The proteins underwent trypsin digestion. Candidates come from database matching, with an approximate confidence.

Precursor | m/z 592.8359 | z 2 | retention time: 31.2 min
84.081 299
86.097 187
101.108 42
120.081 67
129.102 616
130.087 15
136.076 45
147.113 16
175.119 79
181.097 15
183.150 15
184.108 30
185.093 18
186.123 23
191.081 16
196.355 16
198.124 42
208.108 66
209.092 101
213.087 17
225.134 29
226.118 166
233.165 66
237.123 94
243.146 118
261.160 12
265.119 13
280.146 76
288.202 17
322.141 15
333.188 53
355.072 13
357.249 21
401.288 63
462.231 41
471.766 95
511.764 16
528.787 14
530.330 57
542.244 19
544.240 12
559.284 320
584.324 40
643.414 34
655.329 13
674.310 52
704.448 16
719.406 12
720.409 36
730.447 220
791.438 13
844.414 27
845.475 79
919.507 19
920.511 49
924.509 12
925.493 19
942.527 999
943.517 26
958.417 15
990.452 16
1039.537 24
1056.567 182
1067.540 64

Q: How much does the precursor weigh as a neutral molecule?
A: Neutral mass: 1183.657 Da; formula: (m/z − 1.00728) × 2.

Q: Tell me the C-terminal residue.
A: R (arginine).

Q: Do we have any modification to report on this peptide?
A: None.

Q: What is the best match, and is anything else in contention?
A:
  KNPDSLELLR: high, 99%

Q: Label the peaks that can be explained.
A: 84.081 = imm. K-17; 86.097 = imm. L/I; 101.108 = a1; 175.119 = y1; 185.093 = int(PD-28); 213.087 = int(PD); 225.134 = b2-18; 226.118 = b2-17; 243.146 = b2; 288.202 = y2; 401.288 = y3; 471.766 = y8^2; 528.787 = y9^2; 530.330 = y4; 542.244 = int(PDSLE); 584.324 = prec-17^2; 643.414 = y5; 655.329 = int(PDSLEL); 730.447 = y6; 845.475 = y7; 924.509 = y8-18; 925.493 = y8-17; 942.527 = y8; 1039.537 = y9-17; 1056.567 = y9
Probable co-eluting peptide: IFGKNEDEGLDPEASR (3+), giving 261.160 = b2; 333.188 = y3; 462.231 = y4; 559.284 = y5; 674.310 = y6; 844.414 = y8; 990.452 = b9